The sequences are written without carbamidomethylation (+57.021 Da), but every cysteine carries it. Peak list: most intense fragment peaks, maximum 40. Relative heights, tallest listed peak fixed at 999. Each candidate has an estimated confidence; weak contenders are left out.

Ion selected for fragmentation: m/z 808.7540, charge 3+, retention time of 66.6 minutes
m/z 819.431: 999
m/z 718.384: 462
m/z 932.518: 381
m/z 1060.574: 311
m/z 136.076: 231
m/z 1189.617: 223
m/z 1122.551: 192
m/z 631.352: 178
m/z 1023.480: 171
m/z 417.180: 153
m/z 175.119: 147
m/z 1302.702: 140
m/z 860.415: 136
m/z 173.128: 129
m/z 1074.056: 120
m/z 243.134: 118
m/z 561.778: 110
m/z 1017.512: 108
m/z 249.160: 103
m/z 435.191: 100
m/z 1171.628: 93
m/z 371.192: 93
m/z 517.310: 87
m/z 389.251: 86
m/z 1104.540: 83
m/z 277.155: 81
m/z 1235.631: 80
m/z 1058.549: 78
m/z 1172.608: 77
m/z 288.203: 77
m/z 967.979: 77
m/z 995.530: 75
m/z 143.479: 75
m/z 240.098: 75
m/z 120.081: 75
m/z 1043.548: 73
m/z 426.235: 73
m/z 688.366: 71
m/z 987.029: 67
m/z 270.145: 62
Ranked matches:
1. SLSM(ox)PSIQYVLEQLTSNQTLR [99%]
Monoisotopic mass: 2423.2366 Da
Error: +1.5 ppm
Explained intensity: 85%
Bonds covered: 14 of 20
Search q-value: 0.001
Source protein: Condensin complex subunit dpy-26 (dpy-26, G5EGE9)
Taxon: Caenorhabditis elegans
Termini: one end was not made by the enzyme
Order not fixed by the main ion series: S1-M4, P5-Q8
Fragment ions:
m/z 819.431: 999 y7
m/z 718.384: 462 y6
m/z 932.518: 381 y8
m/z 1060.574: 311 y9
m/z 136.076: 231 immonium Y
m/z 1189.617: 223 y10
m/z 1122.551: 192 b10
m/z 631.352: 178 y5
m/z 1023.480: 171 b9
m/z 417.180: 153 b4-H2O
m/z 175.119: 147 y1
m/z 1302.702: 140 y11
m/z 860.415: 136 b8
m/z 173.128: 129 a2
m/z 1074.056: 120 ?
m/z 243.134: 118 int. LE
m/z 561.778: 110 ?
m/z 1017.512: 108 ?
m/z 249.160: 103 ?
m/z 435.191: 100 b4
m/z 1171.628: 93 b11-CH4SO
m/z 371.192: 93 b4-CH4SO
m/z 517.310: 87 y4
m/z 389.251: 86 y3
m/z 1104.540: 83 b10-H2O
m/z 277.155: 81 ?
m/z 1235.631: 80 b11
m/z 1058.549: 78 b10-CH4SO
m/z 1172.608: 77 ?
m/z 288.203: 77 y2
m/z 967.979: 77 ?
m/z 995.530: 75 y17^2
m/z 143.479: 75 ?
m/z 240.098: 75 ?
m/z 120.081: 75 ?
m/z 1043.548: 73 y9-NH3
m/z 426.235: 73 int. PSIQ
m/z 688.366: 71 int. PSIQYV
m/z 987.029: 67 y17-NH3^2
m/z 270.145: 62 b3-H2O

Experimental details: The sample originates from Caenorhabditis elegans. The sample: treatment: BS3 cross-linking; dose: 0.5 mM BS3; extract: in-gel trypsin digest of cross-linked bands. The digest was prepared with trypsin. The instrument used was Orbitrap Ascend.